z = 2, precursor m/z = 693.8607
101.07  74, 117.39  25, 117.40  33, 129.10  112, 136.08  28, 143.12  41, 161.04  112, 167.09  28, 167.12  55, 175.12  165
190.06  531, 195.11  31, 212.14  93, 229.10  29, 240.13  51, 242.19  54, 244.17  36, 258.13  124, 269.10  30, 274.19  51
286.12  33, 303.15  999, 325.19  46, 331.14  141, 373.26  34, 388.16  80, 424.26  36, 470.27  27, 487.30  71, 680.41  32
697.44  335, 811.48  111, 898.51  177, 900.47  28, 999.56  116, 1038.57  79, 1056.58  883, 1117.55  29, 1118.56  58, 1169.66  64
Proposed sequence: [+57.0215]-C[+57.0215]IGTSNPINVVR 0.75; else none of these 0.25
Fragment matches:
| m/z | ion |
|---|---|
| 175.12 | y1 |
| 190.06 | a1 |
| 274.19 | y2 |
| 303.15 | a2 |
| 325.19 | internal NPI |
| 331.14 | b2 |
| 373.26 | y3 |
| 388.16 | b3 |
| 424.26 | internal PINV |
| 470.27 | y4-NH3 |
| 487.30 | y4 |
| 680.41 | y6-NH3 |
| 697.44 | y6 |
| 811.48 | y7 |
| 898.51 | y8 |
| 999.56 | y9 |
| 1038.57 | y10-H2O |
| 1056.58 | y10 |
| 1169.66 | y11 |

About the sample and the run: Source species: Methylomonas sp. The sample: strain: DH-1; material: cells; medium: nitrate mineral salts medium with 20% methane. Digestion enzyme: trypsin. MS/MS on Q Exactive Plus, fragmentation by HCD.